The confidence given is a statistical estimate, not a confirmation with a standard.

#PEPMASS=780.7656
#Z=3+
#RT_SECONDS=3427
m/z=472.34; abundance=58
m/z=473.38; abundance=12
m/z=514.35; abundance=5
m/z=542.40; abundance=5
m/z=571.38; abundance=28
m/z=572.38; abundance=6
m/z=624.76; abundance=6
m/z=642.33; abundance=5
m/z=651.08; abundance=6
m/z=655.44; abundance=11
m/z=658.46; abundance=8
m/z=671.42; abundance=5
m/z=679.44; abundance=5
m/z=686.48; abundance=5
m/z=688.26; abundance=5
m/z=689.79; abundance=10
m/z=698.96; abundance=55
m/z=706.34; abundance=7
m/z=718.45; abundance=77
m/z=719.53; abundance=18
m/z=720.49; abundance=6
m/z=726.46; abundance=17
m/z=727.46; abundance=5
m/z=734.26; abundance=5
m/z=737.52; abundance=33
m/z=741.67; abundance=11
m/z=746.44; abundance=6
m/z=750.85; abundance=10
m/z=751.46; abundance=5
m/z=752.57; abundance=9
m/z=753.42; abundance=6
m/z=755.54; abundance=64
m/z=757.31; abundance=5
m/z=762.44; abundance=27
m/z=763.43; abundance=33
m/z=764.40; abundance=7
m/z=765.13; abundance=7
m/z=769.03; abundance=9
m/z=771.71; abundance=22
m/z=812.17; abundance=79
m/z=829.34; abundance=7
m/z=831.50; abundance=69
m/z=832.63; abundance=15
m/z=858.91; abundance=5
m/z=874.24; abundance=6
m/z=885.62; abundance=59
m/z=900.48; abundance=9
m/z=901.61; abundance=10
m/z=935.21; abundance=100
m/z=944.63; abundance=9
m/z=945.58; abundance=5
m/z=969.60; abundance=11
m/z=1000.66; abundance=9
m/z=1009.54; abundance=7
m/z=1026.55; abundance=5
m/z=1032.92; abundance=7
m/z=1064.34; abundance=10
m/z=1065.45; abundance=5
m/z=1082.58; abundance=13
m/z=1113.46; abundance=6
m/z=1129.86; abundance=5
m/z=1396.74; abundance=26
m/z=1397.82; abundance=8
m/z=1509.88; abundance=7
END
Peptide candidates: unidentified
Precursor neutral mass: 2339.275 Da

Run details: Taxonomy: Homo sapiens. CARPID: dCasRx-guided biotin ligase labelling of lncRNA-proximal proteins in HEK293T cells, streptavidin enrichment of biotinylated proteins, digestion and quantitative LC-MS/MS. Recorded for this sample: strain: HEK293T; material: cells; treatment: bait: MALAT1-targeting guide RNA; method: CARPID proximity labelling, LC-MS/MS. The protease used was trypsin. Fragment masses are of low resolution, good to about 0.5 m/z.